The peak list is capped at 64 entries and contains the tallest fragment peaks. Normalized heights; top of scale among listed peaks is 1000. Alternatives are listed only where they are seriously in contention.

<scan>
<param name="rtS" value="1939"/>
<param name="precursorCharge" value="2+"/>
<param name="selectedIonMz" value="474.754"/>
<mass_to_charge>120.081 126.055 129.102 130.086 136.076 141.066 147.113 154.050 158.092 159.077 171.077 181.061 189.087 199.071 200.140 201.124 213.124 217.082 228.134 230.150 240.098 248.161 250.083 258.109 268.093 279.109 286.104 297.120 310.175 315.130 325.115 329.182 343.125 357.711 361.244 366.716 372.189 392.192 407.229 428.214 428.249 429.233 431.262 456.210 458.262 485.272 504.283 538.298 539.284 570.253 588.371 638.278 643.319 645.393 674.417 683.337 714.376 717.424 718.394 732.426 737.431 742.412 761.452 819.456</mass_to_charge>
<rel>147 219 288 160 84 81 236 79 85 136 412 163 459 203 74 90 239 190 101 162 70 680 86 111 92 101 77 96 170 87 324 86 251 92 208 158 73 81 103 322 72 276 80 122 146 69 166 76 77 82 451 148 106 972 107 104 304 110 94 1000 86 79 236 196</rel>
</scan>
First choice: ESSGINITK
Conf.: very strong
Mods: none
Formula: C39H69N11O16
Matched intensity: 55%
Cleavages seen: 7 of 8
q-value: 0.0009
From protein: Retroelement silencing factor 1 (RESF1, Q9HCM1)
Taxon: Homo sapiens
Interpreted peaks: 732.426 y7+; 645.393 y6+; 248.161 y2+; 189.087 a2+; 588.371 y5+; 129.102 y1-H2O+; 343.125 b4-H2O+; 147.113 y1+; 361.244 y3+; 199.071 b2-H2O+; 819.456 y8+; 217.082 b2+; 230.150 y2-H2O+; 130.086 y1-NH3+; 366.716 y7++; 458.262 y4-NH3+; 456.210 b5-H2O+; 683.337 b7-H2O+; 228.134 internal-IN; 357.711 y7-H2O++; 329.182 internal-NIT; 570.253 b6-H2O+; 286.104 b3-H2O+; 200.140 internal-IN-CO; 372.189 internal-SGIN

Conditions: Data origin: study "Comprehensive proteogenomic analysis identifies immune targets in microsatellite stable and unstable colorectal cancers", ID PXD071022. The sample material stems from Homo sapiens. The sample: material: primary tumor tissue (colon); clinical group: colorectal adenocarcinoma; extract: HLA class I peptides (W6/32 immunoprecipitation). Protease treatment was omitted before the peptides were measured. Source instrument: Orbitrap Ascend.